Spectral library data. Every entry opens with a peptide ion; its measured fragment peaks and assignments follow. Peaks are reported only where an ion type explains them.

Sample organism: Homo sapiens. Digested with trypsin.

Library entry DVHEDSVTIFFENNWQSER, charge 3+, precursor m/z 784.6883
295.143 12 int FF
373.179 9 y3-H2O
391.192 100 y3
424.184 21 int FFE
442.192 16 b8²⁺
458.695 8 y7-NH3²⁺
467.213 10 y7²⁺
481.197 9 b4
489.728 59 b9-H2O²⁺
498.733 16 b9²⁺
519.252 89 y4
523.211 8 y8-NH3²⁺
531.742 7 y8²⁺
543.229 8 int NNWQ
572.267 19 b10²⁺
596.234 10 b5
596.255 12 y9-H2O²⁺
605.261 41 y9²⁺
645.796 13 b11²⁺
670.291 38 y10-NH3²⁺
678.798 12 y10²⁺
683.256 36 b6
705.327 37 y5
764.321 35 b7-H2O
779.019 19 precursor-NH3³⁺
779.348 50 precursor-NH3³⁺+i
782.326 24 b7
802.342 13 y6-NH3
815.868 10 b14-NH3²⁺
819.372 46 y6
865.370 58 b8-H2O
883.376 45 b8
916.385 20 y7-NH3
933.416 75 y7
978.457 73 b9-H2O
996.457 57 b9
1045.443 15 y8-NH3
1062.462 34 y8
1080.959 10 b18-NH3²⁺
1143.532 46 b10
1192.497 7 y9-NH3
1209.530 62 y9
1290.617 14 b11
1339.594 8 y10-NH3
1356.600 38 y10
Estimated confidence: 0.99